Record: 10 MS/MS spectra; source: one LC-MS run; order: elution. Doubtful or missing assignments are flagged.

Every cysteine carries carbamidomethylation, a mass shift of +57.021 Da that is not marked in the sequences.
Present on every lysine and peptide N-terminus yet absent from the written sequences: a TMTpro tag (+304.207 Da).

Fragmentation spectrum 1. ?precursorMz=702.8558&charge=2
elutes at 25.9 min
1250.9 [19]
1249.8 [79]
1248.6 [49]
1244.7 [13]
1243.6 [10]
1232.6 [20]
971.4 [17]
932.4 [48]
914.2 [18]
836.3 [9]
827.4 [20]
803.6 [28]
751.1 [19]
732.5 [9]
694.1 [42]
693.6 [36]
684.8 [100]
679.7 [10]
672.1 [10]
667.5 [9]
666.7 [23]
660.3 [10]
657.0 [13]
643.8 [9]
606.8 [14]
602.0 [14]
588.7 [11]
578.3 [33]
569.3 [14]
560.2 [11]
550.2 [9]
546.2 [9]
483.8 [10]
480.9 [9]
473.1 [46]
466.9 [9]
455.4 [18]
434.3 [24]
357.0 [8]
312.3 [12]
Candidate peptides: {"EGSPGAEGSPGR": "99%"}
Peaks accounted for: b7 (932.4); y5 (473.1); precursor-H2O++ (694.1); b3 (578.3); b1 (434.3); y9 (827.4); y11 (971.4); b3-H2O (560.2); a3 (550.2); b5 (732.5)

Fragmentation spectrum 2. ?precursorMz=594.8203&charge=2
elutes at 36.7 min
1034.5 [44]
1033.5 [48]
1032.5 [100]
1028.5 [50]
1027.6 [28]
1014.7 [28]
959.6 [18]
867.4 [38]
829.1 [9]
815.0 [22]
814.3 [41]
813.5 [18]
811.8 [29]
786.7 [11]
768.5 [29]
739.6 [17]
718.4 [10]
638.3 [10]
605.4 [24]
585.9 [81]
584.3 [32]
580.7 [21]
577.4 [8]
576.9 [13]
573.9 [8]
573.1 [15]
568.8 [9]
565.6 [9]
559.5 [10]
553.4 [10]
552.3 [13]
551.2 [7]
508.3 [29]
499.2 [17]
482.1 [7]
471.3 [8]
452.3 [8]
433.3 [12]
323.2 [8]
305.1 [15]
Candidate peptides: {"GNEYVFR": "90%"}
Peaks accounted for: precursor-H2O++ (585.9); b5 (867.4); y4 (584.3); b4 (768.5); b6 (1014.7); b3 (605.4); y2-NH3 (305.1); a3 (577.4)

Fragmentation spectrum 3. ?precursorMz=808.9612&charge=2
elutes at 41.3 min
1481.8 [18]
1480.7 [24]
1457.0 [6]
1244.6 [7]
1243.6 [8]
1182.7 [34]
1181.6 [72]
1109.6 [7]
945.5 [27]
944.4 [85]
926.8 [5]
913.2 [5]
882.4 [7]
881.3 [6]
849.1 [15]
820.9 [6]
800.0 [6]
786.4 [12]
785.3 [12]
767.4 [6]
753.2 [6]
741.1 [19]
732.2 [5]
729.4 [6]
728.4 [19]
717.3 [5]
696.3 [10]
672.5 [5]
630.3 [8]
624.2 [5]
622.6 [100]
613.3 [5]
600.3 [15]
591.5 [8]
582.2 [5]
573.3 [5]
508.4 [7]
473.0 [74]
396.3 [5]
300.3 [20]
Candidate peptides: {"GYVLQEDGK": "50%"}
Peaks accounted for: y2 (508.4); b7 (1109.6); precursor-H2O++ (800.0); b3 (624.2)

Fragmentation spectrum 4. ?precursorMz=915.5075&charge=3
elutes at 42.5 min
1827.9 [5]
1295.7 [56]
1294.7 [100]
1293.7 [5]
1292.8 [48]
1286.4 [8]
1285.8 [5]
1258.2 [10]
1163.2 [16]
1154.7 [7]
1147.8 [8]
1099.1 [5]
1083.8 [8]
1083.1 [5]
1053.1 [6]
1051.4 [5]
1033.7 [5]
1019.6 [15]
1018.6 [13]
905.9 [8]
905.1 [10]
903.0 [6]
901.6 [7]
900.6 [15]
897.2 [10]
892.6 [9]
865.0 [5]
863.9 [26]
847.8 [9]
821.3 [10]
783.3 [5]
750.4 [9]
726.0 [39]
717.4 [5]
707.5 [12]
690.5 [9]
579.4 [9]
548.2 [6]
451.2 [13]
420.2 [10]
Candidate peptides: {"DQMAATEQDKTPLQQK": "99%"}
Peaks accounted for: b9 (1294.7); b9 13C (1295.7); y7++ (726.0); b10++ (863.9); y15++ (1163.2); b13++ (1019.6); y1 (451.2); y6 (1018.6); y3 (707.5); b1 (420.2); b5 (821.3); y3-NH3 (690.5); b4 (750.4); y9++ (847.8); y2 (579.4); b14++ (1083.8); b15++ (1147.8); y10-H2O++ (903.0); b2 (548.2); y14++ (1099.1); y8++ (783.3); b11 (1827.9); b7 (1051.4); y13++ (1033.7)

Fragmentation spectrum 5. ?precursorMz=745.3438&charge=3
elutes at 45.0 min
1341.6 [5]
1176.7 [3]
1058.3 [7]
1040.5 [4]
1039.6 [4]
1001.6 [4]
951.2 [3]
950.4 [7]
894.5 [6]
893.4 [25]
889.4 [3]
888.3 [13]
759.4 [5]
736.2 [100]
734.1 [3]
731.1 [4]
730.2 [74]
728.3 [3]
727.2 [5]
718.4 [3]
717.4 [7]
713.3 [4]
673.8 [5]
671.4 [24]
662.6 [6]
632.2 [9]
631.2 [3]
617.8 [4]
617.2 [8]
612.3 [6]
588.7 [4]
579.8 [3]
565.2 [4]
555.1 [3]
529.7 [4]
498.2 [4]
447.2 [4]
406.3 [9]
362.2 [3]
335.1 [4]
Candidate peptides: {"TPENFPDAGLEM[Oxidation]NYCR": "99%"}
Peaks accounted for: y12-H2O++ or y12-NH3++ (736.2); b5 (893.4); y11++ (671.4); y6 (888.3); b1 (406.3); b3 (632.2); b9++ (617.2); y8 (1058.3); b14++ (950.4); y4 (612.3); b5 13C (894.5); y11 (1341.6); b10++ (673.8); y5 (759.4); y8++ (529.7); y3 (498.2); y2 (335.1); b8++ (588.7); y7 (1001.6); y9++ (565.2); b8-H2O++ (579.8); b8 (1176.7); y6 13C (889.4)

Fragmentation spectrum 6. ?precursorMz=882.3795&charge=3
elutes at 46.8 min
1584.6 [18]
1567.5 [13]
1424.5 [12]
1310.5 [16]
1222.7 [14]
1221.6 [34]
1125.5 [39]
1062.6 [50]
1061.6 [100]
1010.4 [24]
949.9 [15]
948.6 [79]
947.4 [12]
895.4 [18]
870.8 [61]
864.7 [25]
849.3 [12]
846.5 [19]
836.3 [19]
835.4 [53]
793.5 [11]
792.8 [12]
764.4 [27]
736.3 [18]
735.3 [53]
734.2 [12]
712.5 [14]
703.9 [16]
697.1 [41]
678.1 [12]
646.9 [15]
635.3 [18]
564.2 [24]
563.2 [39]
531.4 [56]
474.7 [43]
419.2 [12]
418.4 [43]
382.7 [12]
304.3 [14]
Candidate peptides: {"CVAEALLCNGQDDCGDGSDER": "99%"}
Peaks accounted for: b7 (1061.6); b6 (948.6); b7++ (531.4); y7 (735.3); b5 (835.4); b7 13C (1062.6); b5++ (418.4); b10++ (697.1); y5 (563.2); y10 (1125.5); b8 (1221.6); b4 (764.4); y9 (1010.4); b5 13C (836.3); y14 (1584.6); y7 13C (736.3); y8 (895.4); b3 (635.3); y12 (1310.5); y13-H2O++ (703.9); y12-H2O++ (646.9); y2 (304.3); b8 13C (1222.7); y14-NH3 (1567.5); y15++ (849.3); y3 (419.2); y14++ (792.8); b4++ (382.7); y13 (1424.5)

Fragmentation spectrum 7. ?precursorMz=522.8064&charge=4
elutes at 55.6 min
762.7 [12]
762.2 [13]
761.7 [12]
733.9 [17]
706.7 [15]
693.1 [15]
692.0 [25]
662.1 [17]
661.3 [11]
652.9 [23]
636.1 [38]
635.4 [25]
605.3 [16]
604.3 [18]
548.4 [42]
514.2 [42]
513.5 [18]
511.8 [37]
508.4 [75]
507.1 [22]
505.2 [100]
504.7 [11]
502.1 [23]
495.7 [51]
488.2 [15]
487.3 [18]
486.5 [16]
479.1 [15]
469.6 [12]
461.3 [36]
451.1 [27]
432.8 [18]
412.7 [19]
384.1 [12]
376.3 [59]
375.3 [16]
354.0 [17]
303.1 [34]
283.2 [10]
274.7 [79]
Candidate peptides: {"VVTYGM[Oxidation]ANLLTGPK": "90%"}
Peaks accounted for: y2++ (274.7); a1 (376.3); y2 (548.4); y1 (451.1); b10++ (692.0); b9++ (635.4); b3 (604.3); y10++ (661.3)

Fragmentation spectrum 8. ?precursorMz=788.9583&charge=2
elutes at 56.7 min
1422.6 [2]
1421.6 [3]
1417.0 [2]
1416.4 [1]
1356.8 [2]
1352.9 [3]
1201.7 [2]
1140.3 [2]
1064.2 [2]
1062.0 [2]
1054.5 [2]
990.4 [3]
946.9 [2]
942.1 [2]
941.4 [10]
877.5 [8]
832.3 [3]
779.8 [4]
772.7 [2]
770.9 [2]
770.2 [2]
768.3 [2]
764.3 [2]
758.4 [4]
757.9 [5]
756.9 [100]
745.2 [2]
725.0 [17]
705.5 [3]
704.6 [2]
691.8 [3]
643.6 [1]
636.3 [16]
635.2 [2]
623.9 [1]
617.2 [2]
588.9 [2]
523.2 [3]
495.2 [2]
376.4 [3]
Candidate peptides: {"AFLPVM[Oxidation]M[Oxidation]K": "98%"}
Peaks accounted for: b3 (636.3); y5 (941.4); precursor-H2O++ (779.8); b1 (376.4); b2 (523.2); a2 (495.2); y6 (1054.5)

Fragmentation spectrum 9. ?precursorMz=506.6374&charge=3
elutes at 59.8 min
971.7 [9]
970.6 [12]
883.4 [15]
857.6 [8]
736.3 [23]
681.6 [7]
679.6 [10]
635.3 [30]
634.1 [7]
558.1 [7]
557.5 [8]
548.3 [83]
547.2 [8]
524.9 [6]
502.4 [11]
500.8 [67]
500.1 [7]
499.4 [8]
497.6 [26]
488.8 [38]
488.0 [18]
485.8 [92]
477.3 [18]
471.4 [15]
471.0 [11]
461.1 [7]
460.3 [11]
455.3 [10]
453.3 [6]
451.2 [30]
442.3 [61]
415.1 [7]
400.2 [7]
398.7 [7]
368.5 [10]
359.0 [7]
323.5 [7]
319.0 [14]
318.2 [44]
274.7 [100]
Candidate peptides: {"LGNFFSPK": "95%"}
Peaks accounted for: y2++ (274.7); b6++ (485.8); y2 (548.3); precursor-H2O+++ (500.8); b5++ (442.3); y3++ (318.2); y3 (635.3); y1 (451.2); b4 (736.3); b5 (883.4); b4++ (368.5)

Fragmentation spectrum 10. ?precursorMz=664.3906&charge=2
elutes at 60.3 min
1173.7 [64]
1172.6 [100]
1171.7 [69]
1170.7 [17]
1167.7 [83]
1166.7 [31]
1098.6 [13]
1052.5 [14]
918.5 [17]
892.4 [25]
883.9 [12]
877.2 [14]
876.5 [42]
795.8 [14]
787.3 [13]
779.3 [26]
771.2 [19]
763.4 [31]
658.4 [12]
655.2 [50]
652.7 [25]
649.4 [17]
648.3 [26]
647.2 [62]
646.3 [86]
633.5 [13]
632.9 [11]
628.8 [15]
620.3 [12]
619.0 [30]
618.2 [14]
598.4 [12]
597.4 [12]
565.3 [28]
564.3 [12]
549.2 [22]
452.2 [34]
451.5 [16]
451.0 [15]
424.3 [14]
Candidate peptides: {"FITILCTR": "95%"}
Peaks accounted for: precursor-H2O++ (655.2); y7 (876.5); b1 (452.2); y6 (763.4); b2 (565.3); b4 (779.3); b5 (892.4); y4 (549.2); b6 (1052.5); a1 (424.3)

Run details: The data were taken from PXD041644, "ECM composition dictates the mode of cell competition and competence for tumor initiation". Material from Mus musculus was analysed. Quantitative proteomics of mouse ear and back skin dermis, with and without oncogenic SmoM2 expression, to test whether dermis composition differs between skin regions and affects basal cell carcinoma initiation. The 12 samples were TMT-labelled, pooled and fractionated. Dermis lysed in SDS/TEAB, S-Trap digestion with trypsin, TMTpro labelling of 12 samples, PNGaseF, high-pH RP-HPLC into 24 fractions, nanoLC on a 110 cm µPAC column, Orbitrap Fusion Lumos. The sample: material: dermis. The sample was digested using trypsin. For these measurements the instrument was Orbitrap Fusion Lumos and fragmentation was done by CID. Fragments were measured at unit resolution, so match them within 0.5 m/z.